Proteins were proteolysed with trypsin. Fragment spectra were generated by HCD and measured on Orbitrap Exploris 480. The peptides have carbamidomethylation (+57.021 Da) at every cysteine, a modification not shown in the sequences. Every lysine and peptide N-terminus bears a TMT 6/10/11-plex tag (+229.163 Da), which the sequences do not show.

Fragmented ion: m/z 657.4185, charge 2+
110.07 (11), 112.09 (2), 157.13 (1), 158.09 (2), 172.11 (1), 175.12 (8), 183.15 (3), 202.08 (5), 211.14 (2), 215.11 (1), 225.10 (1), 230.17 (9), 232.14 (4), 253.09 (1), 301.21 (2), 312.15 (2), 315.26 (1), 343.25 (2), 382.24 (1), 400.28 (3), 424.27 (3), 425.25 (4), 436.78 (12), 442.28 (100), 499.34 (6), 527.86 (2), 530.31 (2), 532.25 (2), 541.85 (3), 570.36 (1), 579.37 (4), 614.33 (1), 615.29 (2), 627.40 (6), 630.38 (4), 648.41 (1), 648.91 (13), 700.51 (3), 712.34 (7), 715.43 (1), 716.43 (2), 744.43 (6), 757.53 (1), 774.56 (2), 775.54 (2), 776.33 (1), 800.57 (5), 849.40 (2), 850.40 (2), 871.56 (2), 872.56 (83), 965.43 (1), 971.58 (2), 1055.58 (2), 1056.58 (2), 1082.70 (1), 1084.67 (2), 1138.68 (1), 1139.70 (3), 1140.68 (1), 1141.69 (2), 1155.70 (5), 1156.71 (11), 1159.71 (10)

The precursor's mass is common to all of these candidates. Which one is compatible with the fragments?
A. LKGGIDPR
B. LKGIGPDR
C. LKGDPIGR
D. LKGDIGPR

LKGDPIGR, option C. Matched b and y ions by option: 8 for A, 8 for B, 13 for C and 11 for D.

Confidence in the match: 98%
Annotation: 112.09 R-NH3 immonium, 158.09 y1-NH3, 175.12 y1, 183.15 PI-CO internal, 211.14 PI internal, 215.11 y2-NH3, 230.17 tag ion, 232.14 y2, 315.26 a1, 343.25 b1, 424.27 y4-H2O, 425.25 y4-NH3, 436.78 b4^2+, 442.28 y4, 530.31 KGD internal, 541.85 b6^2+, 570.36 b7^2+, 614.33 y6, 648.41 precursor-H2O^2+, 648.91 precursor-NH3^2+, 700.51 b2, 757.53 b3, 872.56 b4, 971.58 y7, 1082.70 b6